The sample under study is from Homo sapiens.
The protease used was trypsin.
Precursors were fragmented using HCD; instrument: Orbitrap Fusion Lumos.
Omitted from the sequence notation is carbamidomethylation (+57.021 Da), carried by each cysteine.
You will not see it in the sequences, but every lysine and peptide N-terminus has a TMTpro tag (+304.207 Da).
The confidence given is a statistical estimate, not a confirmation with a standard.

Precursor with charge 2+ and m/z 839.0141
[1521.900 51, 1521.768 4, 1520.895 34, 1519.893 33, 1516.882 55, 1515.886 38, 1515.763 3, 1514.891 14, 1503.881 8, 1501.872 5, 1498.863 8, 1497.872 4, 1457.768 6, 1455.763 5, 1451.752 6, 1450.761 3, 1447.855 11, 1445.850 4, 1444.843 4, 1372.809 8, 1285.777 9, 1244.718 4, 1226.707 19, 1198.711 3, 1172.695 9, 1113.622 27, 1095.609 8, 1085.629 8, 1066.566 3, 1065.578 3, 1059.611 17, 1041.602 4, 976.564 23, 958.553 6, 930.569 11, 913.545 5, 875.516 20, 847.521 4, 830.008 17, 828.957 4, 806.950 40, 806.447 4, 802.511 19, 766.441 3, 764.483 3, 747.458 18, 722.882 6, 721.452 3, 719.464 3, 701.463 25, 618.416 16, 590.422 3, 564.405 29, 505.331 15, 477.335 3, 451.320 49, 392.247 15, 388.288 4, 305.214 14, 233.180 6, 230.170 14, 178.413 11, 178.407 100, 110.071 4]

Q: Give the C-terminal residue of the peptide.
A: Lysine, i.e. K.

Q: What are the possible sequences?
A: SLLEQTHLK [99%]

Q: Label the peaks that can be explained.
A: 451.320 y1 | 564.405 y2 | 701.463 y3 | 802.511 y4 | 930.569 y5 | 1059.611 y6 | 1172.695 y7 | 1285.777 y8 | 392.247 b1 | 505.331 b2 | 618.416 b3 | 747.458 b4 | 875.516 b5 | 976.564 b6 | 1113.622 b7 | 1226.707 b8 | 913.545 y5-17 | 1041.602 y6-18 | 958.553 b6-18 | 1095.609 b7-18 | 477.335 a2 | 590.422 a3 | 719.464 a4 | 847.521 a5 | 1085.629 a7 | 1198.711 a8 | 830.008 parent-18^2 | 110.071 Imm-H | 305.214 tag ion

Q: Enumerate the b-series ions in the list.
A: b1, b2, b3, b4, b5, b6, b7 and b8.